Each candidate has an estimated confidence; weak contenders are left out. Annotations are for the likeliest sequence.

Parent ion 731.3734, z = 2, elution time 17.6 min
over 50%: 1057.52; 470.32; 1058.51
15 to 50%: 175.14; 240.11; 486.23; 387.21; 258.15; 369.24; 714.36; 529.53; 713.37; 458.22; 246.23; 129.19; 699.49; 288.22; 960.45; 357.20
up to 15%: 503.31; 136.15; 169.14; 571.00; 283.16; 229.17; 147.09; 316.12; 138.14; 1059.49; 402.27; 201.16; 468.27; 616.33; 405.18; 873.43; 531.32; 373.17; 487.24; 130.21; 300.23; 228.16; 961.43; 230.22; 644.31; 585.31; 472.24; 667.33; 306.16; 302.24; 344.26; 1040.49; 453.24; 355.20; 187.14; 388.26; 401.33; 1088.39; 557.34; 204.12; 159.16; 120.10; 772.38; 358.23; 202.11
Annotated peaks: {"y1": 175.14, "y2": 288.22, "y3": 387.21, "y5": 644.31, "y6": 772.38, "y7": 873.43, "y8": 960.45, "y9": 1057.52, "y9++": 529.53, "b2": 187.14, "b3": 258.15, "b4": 405.18, "y3-H2O": 369.24, "y9-NH3": 1040.49, "b2-H2O": 169.14, "b3-H2O": 240.11, "a2": 159.16, "y3 isotope": 388.26, "y8 isotope": 961.43, "y9 isotope": 1058.51}
Interpretation: VSAM(ox)PSTQQEVLR
Match probability: 0.99
Theoretical neutral mass: 1460.7293 Da; Mass error: +2.0 ppm; Matched intensity: 45%; Cleavages seen: 10 of 12; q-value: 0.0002; From protein: Tyrosine-protein kinase etk (etk, Q8XC28); Residues: 362-374

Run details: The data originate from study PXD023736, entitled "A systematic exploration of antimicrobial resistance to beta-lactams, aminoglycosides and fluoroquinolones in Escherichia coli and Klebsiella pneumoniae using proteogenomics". The specimen is from Escherichia coli. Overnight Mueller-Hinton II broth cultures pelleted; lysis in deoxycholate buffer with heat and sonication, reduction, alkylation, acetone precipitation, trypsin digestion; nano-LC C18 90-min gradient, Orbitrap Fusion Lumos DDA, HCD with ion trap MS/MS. The peptides result from digestion with trypsin. Acquired on Orbitrap Fusion Lumos with HCD. Low-resolution MS/MS; allow 0.5 m/z on fragment masses.